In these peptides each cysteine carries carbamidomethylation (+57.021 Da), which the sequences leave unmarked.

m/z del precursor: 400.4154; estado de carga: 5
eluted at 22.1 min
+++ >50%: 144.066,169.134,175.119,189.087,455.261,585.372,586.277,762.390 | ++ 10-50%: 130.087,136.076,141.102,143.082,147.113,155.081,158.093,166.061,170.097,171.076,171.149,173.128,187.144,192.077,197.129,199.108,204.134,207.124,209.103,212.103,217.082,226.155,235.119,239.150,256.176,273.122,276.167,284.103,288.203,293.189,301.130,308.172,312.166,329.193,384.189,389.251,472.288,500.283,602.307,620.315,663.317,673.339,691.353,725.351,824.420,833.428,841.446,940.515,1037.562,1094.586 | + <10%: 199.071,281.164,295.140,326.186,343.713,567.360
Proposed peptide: VAHPNTAAAAGPVVRPCPGR
Est. probability: 0.99
Formula: C85H140N30O24S
Mass error: +1.4 ppm
Organism: Equus caballus
Precursor neutral mass: 1997.041 Da
Stretches of unproven order: V1-H3, P4-T6, V14-R15, P16-C17, P18-G19
Peak identities: 158.093 (y1-NH3); 175.119 (y1); 308.172 (b3); 312.166 (y3-NH3); 329.193 (y3); 384.189 (internal-PNTA); 586.277 (y5); 602.307 (b6-H2O); 620.315 (b6); 673.339 (b7-H2O); 691.353 (b7); 725.351 (y6-NH3); 762.390 (b8); 824.420 (y7-NH3); 833.428 (b9); 841.446 (y7); 940.515 (y8); 1037.562 (y9); 1094.586 (y10)

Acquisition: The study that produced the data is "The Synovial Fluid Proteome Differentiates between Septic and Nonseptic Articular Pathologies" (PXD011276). Material from Equus caballus was analysed. Synovial fluid treated with hyaluronidase, low-abundance proteins enriched with ProteoMiner beads, on-bead trypsin digestion with RapiGest; nano-LC C18 2 h gradient, Q Exactive HF positive DDA top12 HCD; Progenesis QI label-free quantification. Proteins were proteolysed with trypsin.